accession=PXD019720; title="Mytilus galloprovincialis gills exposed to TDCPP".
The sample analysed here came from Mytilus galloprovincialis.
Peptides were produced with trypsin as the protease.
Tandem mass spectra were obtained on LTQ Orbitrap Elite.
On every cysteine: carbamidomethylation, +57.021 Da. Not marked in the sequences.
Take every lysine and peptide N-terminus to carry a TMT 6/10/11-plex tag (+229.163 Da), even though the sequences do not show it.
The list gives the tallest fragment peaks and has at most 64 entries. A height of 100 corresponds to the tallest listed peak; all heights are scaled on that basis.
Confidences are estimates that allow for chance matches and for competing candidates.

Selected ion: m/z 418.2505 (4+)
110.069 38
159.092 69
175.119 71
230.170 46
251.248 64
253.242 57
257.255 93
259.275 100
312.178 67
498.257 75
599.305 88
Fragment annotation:
175.119	y1
312.178	y2
498.257	y3
599.305	y4
110.069	immonium H
159.092	immonium W
230.170	tag ion
Ranking:
  EKEILTWHR (99%)
Modifications: only the fixed ones | Theoretical neutral mass: 1668.9717 Da | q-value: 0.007 | Source protein: Gamma-glutamyltranspeptidase / glutathione hydrolase / leukotriene-C4 hydrolase (MGAL_10B013289, A0A8B6DYN1) | Taxon: Mytilus galloprovincialis | Neutral mass: 1668.973 Da | Residues the ladder does not order: E1-L5